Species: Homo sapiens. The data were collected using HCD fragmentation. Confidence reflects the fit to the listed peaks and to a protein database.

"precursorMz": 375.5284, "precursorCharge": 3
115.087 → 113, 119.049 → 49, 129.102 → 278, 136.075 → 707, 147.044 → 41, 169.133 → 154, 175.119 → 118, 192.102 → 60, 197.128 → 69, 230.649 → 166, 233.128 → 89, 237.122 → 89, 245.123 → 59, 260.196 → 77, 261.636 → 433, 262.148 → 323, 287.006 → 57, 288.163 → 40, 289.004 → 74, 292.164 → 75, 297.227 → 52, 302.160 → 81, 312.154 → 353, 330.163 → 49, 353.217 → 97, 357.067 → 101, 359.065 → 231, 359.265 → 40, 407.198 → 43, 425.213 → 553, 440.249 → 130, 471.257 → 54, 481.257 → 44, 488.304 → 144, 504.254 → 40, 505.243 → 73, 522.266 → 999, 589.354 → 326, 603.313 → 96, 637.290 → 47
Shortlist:
1. YKPVDPYSR (prob. 0.99)
Modified residues: none | Molecular formula: C52H77N13O15 | Precursor error: -2.5 ppm | From protein: Double-stranded RNA-binding protein Staufen homolog 1 (STAU1, O95793) | Protein's organism: Homo sapiens | Observed mass: 1123.563 Da
Peak assignments:
| m/z | ion |
|---|---|
| 175.12 | y1 |
| 262.15 | y2 |
| 425.21 | y3 |
| 522.27 | y4 |
| 261.64 | y4++ |
| 637.29 | y5 |
| 481.26 | y8++ |
| 292.16 | b2 |
| 603.31 | b5 |
| 302.16 | b5++ |
| 245.12 | y2-NH3 |
| 407.20 | y3-H2O |
| 504.25 | y4-H2O |
| 505.24 | y4-NH3 |
| 471.26 | b4-NH3 |
| 169.13 | internal PV-CO |
| 197.13 | internal PV |
| 312.15 | internal PVD |
| 440.25 | internal KPVD |
| 136.08 | immonium Y |